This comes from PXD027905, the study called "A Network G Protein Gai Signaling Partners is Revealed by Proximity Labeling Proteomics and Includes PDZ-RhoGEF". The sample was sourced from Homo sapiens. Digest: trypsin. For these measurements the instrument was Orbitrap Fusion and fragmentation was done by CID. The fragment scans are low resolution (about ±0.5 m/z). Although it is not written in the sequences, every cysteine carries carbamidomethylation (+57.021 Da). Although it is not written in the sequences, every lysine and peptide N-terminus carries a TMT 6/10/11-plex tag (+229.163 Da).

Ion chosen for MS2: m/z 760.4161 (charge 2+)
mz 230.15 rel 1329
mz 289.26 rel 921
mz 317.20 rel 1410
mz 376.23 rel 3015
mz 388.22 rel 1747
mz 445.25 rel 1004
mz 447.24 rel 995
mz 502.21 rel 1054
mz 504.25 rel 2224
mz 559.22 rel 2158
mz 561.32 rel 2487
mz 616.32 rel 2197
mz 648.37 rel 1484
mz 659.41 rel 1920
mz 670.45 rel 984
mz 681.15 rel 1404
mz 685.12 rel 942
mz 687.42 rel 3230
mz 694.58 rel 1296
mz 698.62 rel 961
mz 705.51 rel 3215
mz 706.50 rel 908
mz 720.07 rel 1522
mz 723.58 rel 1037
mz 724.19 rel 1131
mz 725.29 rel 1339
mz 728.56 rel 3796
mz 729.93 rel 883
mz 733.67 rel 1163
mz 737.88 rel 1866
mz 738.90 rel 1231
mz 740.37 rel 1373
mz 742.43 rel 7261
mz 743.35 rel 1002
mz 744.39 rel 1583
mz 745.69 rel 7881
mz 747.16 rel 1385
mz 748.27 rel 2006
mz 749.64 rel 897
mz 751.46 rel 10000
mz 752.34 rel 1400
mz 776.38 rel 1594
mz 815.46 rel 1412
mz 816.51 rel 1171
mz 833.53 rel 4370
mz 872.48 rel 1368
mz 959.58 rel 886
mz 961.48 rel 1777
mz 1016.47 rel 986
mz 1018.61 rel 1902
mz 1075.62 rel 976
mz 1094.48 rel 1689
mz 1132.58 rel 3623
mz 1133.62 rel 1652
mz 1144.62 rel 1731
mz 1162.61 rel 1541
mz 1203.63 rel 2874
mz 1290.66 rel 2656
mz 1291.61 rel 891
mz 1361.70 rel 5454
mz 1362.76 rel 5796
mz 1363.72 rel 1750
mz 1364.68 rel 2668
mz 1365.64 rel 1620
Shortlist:
1) SAGGGGAGAGSGGAK: 99%
Mods: only the fixed ones | Calculated monoisotopic mass: 1518.8156 Da | Precursor mass error: +1.3 ppm | Intensity explained: 48% | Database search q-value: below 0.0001 | From protein: Forkhead box protein F2 (FOXF2, Q12947)
Interpreted peaks:
a1	289.26
b1	317.20
y1	376.23
b2	388.22
b3	445.25
y2	447.24
b4	502.21
y3	504.25
b5	559.22
y4	561.32
b6	616.32
y5	648.37
b7	687.42
y6	705.51
y6 M+1	706.50
b8	744.39
parent-H2O²⁺	751.46
y7	776.38
b9	815.46
y8	833.53
b10	872.48
b11	959.58
y10	961.48
b12	1016.47
y11	1018.61
y12	1075.62
y13	1132.58
y13 M+1	1133.62
b14	1144.62
y14	1203.63